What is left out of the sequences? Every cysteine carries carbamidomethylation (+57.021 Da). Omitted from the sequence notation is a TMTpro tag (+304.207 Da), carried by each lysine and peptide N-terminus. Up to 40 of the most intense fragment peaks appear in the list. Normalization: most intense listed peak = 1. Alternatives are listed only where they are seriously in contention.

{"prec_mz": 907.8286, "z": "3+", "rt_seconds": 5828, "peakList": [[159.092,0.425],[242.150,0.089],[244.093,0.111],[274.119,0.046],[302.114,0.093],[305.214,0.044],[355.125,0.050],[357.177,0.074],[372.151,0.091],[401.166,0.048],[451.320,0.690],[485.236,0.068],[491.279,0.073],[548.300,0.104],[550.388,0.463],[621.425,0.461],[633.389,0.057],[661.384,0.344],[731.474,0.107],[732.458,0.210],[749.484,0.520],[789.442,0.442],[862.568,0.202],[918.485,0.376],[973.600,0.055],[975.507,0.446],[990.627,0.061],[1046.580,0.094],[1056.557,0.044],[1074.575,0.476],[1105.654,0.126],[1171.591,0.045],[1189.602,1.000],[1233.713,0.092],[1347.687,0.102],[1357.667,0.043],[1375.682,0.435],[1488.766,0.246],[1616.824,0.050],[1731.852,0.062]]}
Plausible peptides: {"GEGLQEGVDWLQDQIQAVK": "high, 99%"}
Chemical formula: C108[13C]14H195N27[15N]4O38
Bond coverage: 17 of 18
Source protein: ADP-ribosylation factor-like protein 6 (Arl6, A0ABK0LT77)
Identified fragments: 1189.602: b9, 451.320: y1, 749.484: y4, 1074.575: b8, 550.388: y2, 621.425: y3, 975.507: b7, 789.442: b5, 1375.682: b10, 159.092: Imm-W, 918.485: b6, 661.384: b4, 1488.766: b11, 732.458: y4-NH3, 862.568: y5, 1105.654: y7, 244.093: internal-QD, 731.474: y4-H2O, 548.300: b3, 1347.687: a10, 1046.580: a8, 302.114: internal-DW, 1233.713: y8, 372.151: internal-QDQ, 242.150: internal-LQ, 357.177: internal-LQD, 491.279: b2, 485.236: internal-LQDQ, 1731.852: b13, 990.627: y6, 633.389: a4, 973.600: y6-NH3, 1616.824: b12, 401.166: internal-EGVD, 274.119: internal-DW-CO, 1171.591: b9-H2O, 1056.557: b8-H2O, 305.214: tag ion, 1357.667: b10-H2O

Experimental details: The sample derives from Rattus norvegicus. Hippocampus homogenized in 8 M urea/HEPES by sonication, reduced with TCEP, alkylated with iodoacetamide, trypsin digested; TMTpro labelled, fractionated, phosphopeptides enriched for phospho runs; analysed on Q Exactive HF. Peptides were produced with trypsin as the protease. For these measurements the instrument was Q Exactive HF.